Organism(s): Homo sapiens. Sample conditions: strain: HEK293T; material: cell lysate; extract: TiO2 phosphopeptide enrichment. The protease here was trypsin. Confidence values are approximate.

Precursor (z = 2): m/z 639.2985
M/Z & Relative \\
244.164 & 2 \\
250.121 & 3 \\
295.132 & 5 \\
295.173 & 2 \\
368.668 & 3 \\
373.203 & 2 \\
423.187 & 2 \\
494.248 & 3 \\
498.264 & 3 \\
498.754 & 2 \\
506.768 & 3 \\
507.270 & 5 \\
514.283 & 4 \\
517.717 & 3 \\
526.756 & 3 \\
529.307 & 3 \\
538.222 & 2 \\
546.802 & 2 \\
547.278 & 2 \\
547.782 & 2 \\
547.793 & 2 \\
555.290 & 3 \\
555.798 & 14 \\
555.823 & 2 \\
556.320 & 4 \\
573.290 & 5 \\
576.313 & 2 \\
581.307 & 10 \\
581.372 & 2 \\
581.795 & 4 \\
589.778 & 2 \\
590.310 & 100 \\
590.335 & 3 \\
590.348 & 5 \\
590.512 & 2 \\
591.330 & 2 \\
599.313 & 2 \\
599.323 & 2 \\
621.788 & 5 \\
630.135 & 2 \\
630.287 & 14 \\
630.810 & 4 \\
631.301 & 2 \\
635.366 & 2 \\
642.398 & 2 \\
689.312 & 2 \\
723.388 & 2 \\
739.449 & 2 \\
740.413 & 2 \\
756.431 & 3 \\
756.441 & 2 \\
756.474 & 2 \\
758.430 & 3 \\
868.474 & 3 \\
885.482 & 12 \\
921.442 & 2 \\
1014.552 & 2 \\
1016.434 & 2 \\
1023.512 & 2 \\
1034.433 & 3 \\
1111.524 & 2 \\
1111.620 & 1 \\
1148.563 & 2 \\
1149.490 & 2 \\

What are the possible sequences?
S(+79.97)PQENLREPK (99%)

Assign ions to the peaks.
p-H3PO4^2 590.310
p-H2O^2 630.287
y9^2 555.798
y7 885.482
y8^2 507.270
y8-H2O^2 498.264
b8 1034.433
y6 756.431
y4 529.307
b8^2 517.717
y5 642.398
b5-H3PO4 538.222
y2 244.164
y8-NH3^2 498.754
y3 373.203
y9-NH3^2 iso1 547.782
y9-H2O^2 546.802
y9-NH3^2 547.278
b8-H2O 1016.434

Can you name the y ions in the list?
y2, y3, y4, y5, y6, y7, y8 and y9.

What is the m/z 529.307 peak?
The peak at m/z 529.307 belongs to y4, i.e. the last 4 residues (REPK), charge 1+.

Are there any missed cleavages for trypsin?
Missed cleavages: 1; C-terminal to R7.